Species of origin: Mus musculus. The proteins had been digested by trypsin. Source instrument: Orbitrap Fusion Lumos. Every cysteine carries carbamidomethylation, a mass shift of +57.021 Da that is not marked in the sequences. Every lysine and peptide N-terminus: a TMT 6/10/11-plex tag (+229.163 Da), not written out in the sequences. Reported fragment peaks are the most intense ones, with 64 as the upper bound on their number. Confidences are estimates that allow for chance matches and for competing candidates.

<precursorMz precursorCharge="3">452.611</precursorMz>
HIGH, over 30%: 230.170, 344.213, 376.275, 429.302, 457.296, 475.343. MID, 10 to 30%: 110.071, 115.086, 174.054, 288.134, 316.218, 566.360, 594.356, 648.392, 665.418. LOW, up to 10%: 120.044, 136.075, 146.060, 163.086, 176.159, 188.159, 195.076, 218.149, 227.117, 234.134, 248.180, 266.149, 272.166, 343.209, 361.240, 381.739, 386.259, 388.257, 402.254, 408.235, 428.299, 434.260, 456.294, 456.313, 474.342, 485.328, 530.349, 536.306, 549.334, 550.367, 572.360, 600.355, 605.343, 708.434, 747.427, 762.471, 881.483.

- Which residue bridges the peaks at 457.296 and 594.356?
  The peaks are 137.060 apart, matching histidine (H) with residue mass 137.059.

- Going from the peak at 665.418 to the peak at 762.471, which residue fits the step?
  The gap amounts to 97.053; the matching residue is proline (P) at residue mass 97.053.

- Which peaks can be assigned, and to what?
  y1+ +K (376.28); y2+ +V (475.34); y3+ +W(kyn) (665.42); y4+ +P (762.47); y4++ (381.74); b1+ +N (344.21); b2+ +I (457.30); b3+ +H (594.36); b5+ +PW(kyn) (881.48); y3-NH3+ (648.39); a1+ (316.22); a2+ (429.30); a3+ (566.36); internal PW(kyn) (288.13); imm H (110.07); whole tag (230.17)

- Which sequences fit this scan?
  NIHPW(kyn)VK
Match confidence: 90%
Other possibilities: none

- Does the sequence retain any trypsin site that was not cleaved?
  Zero.

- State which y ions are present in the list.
  y1, y2, y3 and y4.

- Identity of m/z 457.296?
  m/z: 457.296 | Ion: b2+ | Description: the first 2 residues (NI), charge 1+